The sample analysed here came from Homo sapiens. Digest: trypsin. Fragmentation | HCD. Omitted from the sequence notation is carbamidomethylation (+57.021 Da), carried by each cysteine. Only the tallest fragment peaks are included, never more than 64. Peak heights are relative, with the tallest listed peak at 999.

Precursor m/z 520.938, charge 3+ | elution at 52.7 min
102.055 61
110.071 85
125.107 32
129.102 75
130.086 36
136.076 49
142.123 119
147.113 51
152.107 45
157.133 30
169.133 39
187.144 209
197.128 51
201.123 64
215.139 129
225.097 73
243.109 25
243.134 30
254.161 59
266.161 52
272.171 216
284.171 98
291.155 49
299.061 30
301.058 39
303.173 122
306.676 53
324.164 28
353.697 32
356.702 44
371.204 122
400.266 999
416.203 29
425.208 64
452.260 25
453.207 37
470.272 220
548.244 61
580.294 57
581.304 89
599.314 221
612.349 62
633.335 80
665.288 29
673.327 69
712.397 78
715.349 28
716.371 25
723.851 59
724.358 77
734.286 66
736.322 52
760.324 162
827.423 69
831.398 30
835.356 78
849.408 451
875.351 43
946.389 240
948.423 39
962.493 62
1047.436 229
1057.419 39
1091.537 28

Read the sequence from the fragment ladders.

The precursor sits at m/z 520.938 with charge 3+, so the neutral mass is 1559.792 Da.

y ions in order from the C-terminus, measured from water plus a proton (19.018):
y1 147.113: +128.095 = K
y2 284.171: +137.058 = H
y3 371.204: +87.033 = S
y5 599.314: +228.110 = possibly D + L/I, or E + V, or M + P (order not shown)
y6 712.397: +113.083 = L/I
y7 827.423: +115.026 = D
MH+ minus the last y ion: 733.38 = a stretch that the mass alone does not identify

b series, N-terminal residue first, counted from a proton (1.007):
b? 470.272: +469.265 = a stretch that the mass alone does not identify
b? 633.335: +163.063 = Y
b? 849.408: +216.073 = possibly D + T, or E + S (order not shown)
b? 962.493: +113.085 = L/I
b? 1091.537: +129.044 = E

Across the two ladders, b 633.335 to the complement of y 827.423: 101.05 = T
Across the two ladders, b 1091.537 to the complement of y 371.204: 99.07 = V

Partial sequence: <469.265>YTDLEVSHK. Leu and Ile weigh the same, so both are written L.

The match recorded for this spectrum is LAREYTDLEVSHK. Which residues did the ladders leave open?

469.265 = LARE (calculated 469.265)
Its calculated mass is 1559.794 Da, and the precursor gives 1559.792.

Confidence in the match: confident
Assigned peaks: 147.113: y1, 284.171: y2, 371.204: y3, 599.314: y5, 712.397: y6, 356.702: y6++, 827.423: y7, 724.358: y12++, 470.272: b4, 633.335: b5, 849.408: b7, 425.208: b7++, 962.493: b8, 1091.537: b9, 129.102: y1-H2O, 130.086: y1-NH3, 266.161: y2-H2O, 581.304: y5-H2O, 291.155: y5-H2O++, 452.260: b4-H2O, 716.371: b6-H2O, 831.398: b7-H2O, 416.203: b7-H2O++, 157.133: a2, 324.164: int(VSH), 453.207: int(EVSH), 102.055: imm. E, 110.071: imm. H, 136.076: imm. Y